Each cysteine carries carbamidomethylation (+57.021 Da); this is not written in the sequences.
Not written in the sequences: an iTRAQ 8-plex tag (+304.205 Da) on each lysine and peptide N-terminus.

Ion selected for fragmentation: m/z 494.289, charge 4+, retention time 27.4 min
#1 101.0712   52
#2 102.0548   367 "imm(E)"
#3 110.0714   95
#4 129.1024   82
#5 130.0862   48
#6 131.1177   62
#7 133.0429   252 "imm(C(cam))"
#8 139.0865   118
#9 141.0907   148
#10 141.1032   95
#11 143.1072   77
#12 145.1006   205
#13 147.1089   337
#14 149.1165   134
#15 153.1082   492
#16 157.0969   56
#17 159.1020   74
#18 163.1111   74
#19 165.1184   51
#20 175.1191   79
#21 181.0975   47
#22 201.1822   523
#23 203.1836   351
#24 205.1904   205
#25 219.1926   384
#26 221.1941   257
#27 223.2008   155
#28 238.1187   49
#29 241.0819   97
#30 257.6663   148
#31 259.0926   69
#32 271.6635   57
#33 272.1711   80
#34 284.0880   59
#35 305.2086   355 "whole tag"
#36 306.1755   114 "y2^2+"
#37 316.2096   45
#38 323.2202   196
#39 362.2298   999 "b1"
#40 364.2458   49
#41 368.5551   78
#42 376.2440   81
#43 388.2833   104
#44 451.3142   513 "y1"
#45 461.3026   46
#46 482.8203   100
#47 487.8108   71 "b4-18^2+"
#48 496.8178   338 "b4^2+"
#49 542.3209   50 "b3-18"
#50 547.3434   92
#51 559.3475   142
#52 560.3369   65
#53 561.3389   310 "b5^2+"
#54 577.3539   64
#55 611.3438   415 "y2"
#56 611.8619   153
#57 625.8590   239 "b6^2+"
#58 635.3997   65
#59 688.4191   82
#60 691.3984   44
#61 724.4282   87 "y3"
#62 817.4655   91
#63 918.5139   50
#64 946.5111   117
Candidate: GPTKEELCK
Assignment confidence: confident, 99%
Modified residues: only the fixed ones | Formula: C65[13C]21H148N21[15N]3O25S | Intensity explained: 39% | Bond coverage: 6 of 8 | Precursor neutral mass: 1973.127 Da | Order not fixed by the main ion series: P2-K4

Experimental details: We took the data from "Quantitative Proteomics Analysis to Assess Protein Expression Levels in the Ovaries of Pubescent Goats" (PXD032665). The sample analysed here came from Capra hircus. The sample was digested using trypsin. Which instrument? Q Exactive HF.